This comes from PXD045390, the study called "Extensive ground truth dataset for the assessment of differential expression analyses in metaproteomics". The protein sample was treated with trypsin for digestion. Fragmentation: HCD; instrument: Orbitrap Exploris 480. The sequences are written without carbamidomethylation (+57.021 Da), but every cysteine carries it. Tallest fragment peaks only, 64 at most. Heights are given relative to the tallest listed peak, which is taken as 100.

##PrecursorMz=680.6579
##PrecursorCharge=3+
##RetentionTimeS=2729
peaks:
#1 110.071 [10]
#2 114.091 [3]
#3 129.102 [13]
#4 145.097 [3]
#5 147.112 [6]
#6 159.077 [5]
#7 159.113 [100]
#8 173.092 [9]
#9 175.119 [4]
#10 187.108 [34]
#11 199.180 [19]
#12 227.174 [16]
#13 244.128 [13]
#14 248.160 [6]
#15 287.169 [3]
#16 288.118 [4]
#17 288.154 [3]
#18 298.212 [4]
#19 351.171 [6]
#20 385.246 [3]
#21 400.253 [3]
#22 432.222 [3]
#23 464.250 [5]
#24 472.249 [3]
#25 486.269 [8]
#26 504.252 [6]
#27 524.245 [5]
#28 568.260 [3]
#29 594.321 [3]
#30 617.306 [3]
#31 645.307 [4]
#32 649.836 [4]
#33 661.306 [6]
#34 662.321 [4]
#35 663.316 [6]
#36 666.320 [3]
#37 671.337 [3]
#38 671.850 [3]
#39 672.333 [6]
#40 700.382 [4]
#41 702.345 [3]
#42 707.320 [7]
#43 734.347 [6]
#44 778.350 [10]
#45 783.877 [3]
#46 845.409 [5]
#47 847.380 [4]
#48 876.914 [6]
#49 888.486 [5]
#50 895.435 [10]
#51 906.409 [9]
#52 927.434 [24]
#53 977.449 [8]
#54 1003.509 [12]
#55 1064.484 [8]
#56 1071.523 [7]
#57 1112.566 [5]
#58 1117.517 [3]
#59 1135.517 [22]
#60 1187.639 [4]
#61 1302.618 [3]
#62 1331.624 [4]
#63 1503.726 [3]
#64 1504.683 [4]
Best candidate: SVTGEVHHADSGYHVIGM[Oxidation]K, 99%
Modifications: oxidation on M18
Chemical formula: C87H134N26O29S
Mass error: -0.6 ppm
Neutral mass: 2038.952 Da
Stretches of unproven order: S1-V2, G4-E5, H7-D10, S11-G12, H14-V15, G17-M18
Ion assignments: H immonium (110.071), y1-H2O+ (129.102), y1+ (147.112), int TG (159.077), a2+ (159.113), b2+ (187.108), y3-CH4SO+ (287.169), int TGE (288.118), b3+ (288.154), y3+ (351.171), y4-CH4SO+ (400.253), y7++ (432.222), y4+ (464.250), y9++ (504.252), y6+ (700.382), y13-CH4SO++ (702.345), y13++ (734.347), y14++ (783.877), b16++ (845.409), y16++ (876.914), y17-CH4SO++ (895.435), y17++ (927.434)
Probably co-isolated: TAAIDAINRGETK, charge 2, m/z 680.36; its peaks: b2+ (173.092), b3+ (244.128), y2+ (248.160), y8+ (888.486), b11+ (1112.566), y11+ (1187.639)